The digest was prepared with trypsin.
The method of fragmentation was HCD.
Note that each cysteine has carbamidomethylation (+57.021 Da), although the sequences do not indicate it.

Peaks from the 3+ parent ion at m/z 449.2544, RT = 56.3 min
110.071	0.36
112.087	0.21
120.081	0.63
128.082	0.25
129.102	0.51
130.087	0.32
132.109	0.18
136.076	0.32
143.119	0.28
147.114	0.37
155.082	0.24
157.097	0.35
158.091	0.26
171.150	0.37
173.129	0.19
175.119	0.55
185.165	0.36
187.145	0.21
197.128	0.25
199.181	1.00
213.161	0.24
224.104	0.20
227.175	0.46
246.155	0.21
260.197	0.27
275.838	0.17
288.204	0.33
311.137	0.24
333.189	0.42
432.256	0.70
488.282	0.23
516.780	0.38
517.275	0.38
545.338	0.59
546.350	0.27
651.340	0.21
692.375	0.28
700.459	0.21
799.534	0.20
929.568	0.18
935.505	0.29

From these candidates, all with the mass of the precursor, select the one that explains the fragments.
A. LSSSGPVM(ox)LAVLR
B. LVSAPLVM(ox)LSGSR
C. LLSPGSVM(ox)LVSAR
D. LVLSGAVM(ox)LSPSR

Answer: C

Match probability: 99%
Peak labels:
112.087 imm R-NH3
158.091 y1-NH3
175.119 y1
199.181 a2
227.175 b2
246.155 y2
333.189 y3
432.256 y4
516.780 y10^2+
545.338 y5
692.375 y6
935.505 y9